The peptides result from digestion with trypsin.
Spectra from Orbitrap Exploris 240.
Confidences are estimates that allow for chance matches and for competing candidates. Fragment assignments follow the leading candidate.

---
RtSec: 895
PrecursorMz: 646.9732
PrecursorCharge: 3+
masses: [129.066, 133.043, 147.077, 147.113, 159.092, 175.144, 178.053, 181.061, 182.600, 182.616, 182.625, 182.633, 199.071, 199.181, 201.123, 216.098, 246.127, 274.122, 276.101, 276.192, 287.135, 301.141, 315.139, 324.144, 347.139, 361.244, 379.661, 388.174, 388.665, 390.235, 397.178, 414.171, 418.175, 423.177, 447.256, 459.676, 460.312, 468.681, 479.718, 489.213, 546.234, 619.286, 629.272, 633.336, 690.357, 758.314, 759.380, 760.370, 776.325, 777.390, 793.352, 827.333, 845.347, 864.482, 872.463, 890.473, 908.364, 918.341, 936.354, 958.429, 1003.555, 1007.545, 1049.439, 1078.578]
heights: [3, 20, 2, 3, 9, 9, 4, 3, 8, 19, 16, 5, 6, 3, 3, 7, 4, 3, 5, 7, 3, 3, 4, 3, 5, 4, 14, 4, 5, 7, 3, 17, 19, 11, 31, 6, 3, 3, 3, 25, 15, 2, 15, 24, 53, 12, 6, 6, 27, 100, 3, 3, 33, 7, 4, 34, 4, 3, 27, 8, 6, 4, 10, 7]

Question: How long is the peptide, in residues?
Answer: A total of 18 residues.

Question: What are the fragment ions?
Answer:
int AG 129.066
C(cam) immonium 133.043
W immonium 159.092
y1+ 175.144
int IS 201.123
int NT 216.098
int C(+57.02)L-CO 246.127
int C(+57.02)L 274.122
b2+ 276.101
y2+ 276.192
b3+ 347.139
y3+ 390.235
b4+ 418.175
y4+ 447.256
b5+ 489.213
b6+ 546.234
b7-H2O+ 629.272
y5+ 633.336
y6+ 690.357
b8-H2O+ 758.314
y7-H2O+ 759.380
b8+ 776.325
y7+ 777.390
y8-H2O+ 872.463
y8+ 890.473
a9+ 908.364
b9-H2O+ 918.341
b9+ 936.354
y9+ 1003.555
b10+ 1049.439

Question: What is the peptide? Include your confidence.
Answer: (+28.03)-SC(+57.02)AAAGTEC(+57.02)LISGWGNTK(+28.03) - good, 90%

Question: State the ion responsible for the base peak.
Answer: The ion at m/z 777.390 is y7+, corresponding to the last 7 residues (SGWGNTK), charge 1+.